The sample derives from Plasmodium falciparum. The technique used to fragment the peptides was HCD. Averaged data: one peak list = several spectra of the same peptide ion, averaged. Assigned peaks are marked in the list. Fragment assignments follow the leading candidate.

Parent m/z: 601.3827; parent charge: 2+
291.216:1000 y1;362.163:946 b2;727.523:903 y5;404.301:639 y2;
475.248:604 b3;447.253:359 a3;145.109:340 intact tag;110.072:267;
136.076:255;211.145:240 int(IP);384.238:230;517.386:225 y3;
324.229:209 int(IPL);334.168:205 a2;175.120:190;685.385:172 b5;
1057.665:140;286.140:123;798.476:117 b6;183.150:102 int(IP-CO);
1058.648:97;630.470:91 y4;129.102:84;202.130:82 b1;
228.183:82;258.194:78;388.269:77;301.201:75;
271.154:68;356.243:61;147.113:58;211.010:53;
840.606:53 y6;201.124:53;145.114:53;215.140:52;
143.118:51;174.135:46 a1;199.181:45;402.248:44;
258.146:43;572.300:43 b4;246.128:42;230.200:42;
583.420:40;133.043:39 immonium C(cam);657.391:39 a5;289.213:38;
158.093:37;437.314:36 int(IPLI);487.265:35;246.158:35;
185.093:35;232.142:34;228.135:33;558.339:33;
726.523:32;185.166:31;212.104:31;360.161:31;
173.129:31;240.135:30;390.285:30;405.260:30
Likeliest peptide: [iTRAQ4plex]-GC[Carbamidomethyl]IPLIIK[iTRAQ4plex]
Reliability: 99%
Modified residues: an iTRAQ 4-plex tag on the N-terminus, carbamidomethylation on C2 and an iTRAQ 4-plex tag on K8
Molecular formula: C50[13C]6H100N12[15N]2O12S
Calculated monoisotopic mass: 1200.7508 Da